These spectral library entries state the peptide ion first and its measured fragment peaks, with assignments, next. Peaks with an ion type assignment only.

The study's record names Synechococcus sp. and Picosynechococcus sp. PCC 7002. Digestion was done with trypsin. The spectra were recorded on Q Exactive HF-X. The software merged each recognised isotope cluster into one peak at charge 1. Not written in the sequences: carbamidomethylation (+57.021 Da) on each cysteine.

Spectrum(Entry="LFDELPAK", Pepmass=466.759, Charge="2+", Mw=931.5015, mz_values=np.array([218.150, 233.164, 245.075, 315.201, 428.287, 672.354, 819.416]), intensity_values=np.array([138, 562, 98, 999, 190, 348, 226]), ann=["y2", "a2", "internal-DE", "y3", "y4", "y6", "y7"])
Assignment confidence: very strong

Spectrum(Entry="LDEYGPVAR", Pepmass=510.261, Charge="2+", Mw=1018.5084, mz_values=np.array([201.123, 229.118, 245.077, 442.276, 499.299, 662.360, 791.406, 906.430]), intensity_values=np.array([391, 518, 223, 282, 719, 787, 999, 482]), ann=["a2", "b2", "internal-DE", "y4", "y5", "y6", "y7", "y8"])
Assignment confidence: very strong